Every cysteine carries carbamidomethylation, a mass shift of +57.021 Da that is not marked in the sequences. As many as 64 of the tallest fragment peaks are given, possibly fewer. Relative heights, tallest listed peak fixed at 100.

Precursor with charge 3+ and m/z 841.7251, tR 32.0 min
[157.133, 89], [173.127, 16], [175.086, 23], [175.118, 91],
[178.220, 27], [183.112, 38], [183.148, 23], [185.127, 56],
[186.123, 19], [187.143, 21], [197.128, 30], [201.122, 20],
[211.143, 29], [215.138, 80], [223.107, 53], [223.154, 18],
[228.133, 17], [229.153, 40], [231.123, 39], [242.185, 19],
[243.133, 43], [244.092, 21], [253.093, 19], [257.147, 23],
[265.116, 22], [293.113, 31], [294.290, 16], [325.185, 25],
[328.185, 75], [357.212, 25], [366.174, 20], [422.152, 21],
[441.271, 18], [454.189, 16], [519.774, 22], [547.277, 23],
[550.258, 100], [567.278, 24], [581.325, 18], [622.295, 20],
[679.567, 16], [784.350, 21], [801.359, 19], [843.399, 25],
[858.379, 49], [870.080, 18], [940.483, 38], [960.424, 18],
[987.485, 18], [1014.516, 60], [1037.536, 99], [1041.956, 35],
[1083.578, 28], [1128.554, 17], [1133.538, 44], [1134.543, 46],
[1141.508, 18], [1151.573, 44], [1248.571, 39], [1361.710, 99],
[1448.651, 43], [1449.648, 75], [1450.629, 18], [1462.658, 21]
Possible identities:
#1 AIE(me)LYEENVAEDFKGNHPYDR	90%
Elemental formula: C112H163N29O38; Intensity explained: 35%; Bonds covered: 11 of 20; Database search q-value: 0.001; Species: Flavobacterium johnsoniae; Precursor neutral mass: 2522.153 Da
Fragment assignments: a2 (157.133), y1 (175.118), b2 (185.127), b3 (328.185), int YEE (422.152), b4 (441.271), y4 (550.258), y9++ (567.278), y6 (801.359), y7 (858.379), y16++ (960.424), y17++ (1041.956), b10-H2O (1128.554), y9 (1133.538), y9 M+1 (1134.543), y10 (1248.571), y12 (1448.651)

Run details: Source organism: Flavobacterium johnsoniae UW101. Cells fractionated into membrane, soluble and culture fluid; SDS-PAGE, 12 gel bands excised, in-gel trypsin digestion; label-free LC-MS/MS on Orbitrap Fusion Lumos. Experimental condition: strain: UW101; material: soluble fraction; extract: SDS-PAGE gel bands, trypsin digest. Enzymatic digestion was performed using trypsin. The mass spectrometer used for acquisition was Orbitrap Fusion Lumos.